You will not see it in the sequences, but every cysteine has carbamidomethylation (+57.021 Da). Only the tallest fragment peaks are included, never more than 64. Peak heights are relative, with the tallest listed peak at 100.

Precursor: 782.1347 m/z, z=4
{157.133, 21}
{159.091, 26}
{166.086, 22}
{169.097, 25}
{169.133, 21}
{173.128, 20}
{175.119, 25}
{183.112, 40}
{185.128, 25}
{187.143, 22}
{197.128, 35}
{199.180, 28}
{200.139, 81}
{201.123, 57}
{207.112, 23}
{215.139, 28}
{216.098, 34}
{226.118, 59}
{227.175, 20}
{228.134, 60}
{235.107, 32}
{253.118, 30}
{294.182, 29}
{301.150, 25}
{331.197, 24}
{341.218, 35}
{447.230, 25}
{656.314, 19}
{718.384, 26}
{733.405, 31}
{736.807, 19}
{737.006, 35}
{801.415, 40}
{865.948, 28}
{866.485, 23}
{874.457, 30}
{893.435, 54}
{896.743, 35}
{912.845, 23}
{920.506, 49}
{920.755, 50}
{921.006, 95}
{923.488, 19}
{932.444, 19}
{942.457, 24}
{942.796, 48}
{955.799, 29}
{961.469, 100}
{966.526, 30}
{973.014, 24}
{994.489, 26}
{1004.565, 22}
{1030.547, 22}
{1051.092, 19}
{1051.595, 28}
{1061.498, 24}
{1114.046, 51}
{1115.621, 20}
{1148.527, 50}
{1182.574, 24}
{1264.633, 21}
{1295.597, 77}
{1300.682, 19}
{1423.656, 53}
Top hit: GSVGFGSGLHGWAFTLKQFSEMYSEKFK
How sure: 0.90
Other contenders: nothing close
Modified residues: none; Elemental formula: C146H209N35O40S; Mass error: -0.6 ppm; Bonds covered: 13 of 27; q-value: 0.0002; From protein: Eukaryotic translation elongation factor 2 (eEF2, P13060); Organism: Drosophila melanogaster
Fragment assignments: imm W at 159.09, b3-18 at 226.12, y2 at 294.18, b4 at 301.15, y6 at 801.42, y23^3+ at 893.44, y7 at 932.44, y24^3+ at 942.46, y24^3+ isotope at 942.80, y25^3+ at 961.47, y26^3+ at 994.49, y8 at 1061.50, y18^2+ at 1114.05, y9 at 1148.53, y19^2+ at 1182.57, y10 at 1295.60, y11 at 1423.66

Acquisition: The sample was taken from Drosophila melanogaster. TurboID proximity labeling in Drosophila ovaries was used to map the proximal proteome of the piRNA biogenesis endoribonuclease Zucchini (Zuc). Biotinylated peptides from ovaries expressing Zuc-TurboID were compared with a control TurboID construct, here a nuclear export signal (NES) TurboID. Conditions of this sample: material: ovary; genotype: transgenic Zucchini-TurboID; treatment: bait: Zucchini-TurboID; extract: streptavidin-enriched biotinylated peptides. Digestion protease: trypsin. MS/MS on Orbitrap Eclipse, fragmentation by HCD.